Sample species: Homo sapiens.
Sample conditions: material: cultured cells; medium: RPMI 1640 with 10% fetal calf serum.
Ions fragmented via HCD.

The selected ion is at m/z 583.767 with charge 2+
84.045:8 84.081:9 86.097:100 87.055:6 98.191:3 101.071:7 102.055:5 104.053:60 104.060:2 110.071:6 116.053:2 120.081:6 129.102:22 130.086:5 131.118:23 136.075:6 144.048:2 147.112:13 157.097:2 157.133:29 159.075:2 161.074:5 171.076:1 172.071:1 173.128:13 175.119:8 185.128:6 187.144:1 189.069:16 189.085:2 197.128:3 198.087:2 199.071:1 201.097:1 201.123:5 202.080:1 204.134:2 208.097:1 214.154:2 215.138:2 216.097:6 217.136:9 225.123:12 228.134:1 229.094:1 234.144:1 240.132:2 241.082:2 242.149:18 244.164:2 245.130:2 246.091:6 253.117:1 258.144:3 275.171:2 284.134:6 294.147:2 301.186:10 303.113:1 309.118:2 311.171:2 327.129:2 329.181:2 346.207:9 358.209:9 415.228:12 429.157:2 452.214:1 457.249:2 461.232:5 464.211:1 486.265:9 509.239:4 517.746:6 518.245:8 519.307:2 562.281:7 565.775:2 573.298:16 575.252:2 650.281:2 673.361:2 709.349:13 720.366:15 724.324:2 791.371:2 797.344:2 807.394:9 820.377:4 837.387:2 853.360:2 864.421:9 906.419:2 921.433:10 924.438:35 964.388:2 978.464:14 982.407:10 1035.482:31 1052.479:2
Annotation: 147.112: y1; 204.134: y2; 301.186: y3; 358.209: y4; 415.228: y5; 486.265: y6; 573.298: y7; 720.366: y8; 807.394: y9; 864.421: y10; 921.433: y11; 978.464: y12; 1035.482: y13; 518.245: y13++; 189.069: b2; 246.091: b3; 303.113: b4; 129.102: y1-H2O; 130.086: y1-NH3; 452.214: y11-H2O++; 509.239: y13-H2O++; 429.157: b6-H2O; 161.074: a2; 575.252: precursor-NH3++; 172.071: internal GGG; 198.087: internal SAG-H2O; 202.080: internal GGS; 216.097: internal SAG; 229.094: internal GGGG; 84.081: imm. K-NH3; 104.053: imm. M; 120.081: imm. F
Match: MGGGGSFSAGGPGK
Confidence: 0.99
Elemental formula: C48H75N15O17S | Monoisotopic mass: 1165.5186 Da | Intensity explained: 42% | Cleavages seen: 13 of 13 | Observed mass: 1165.519 Da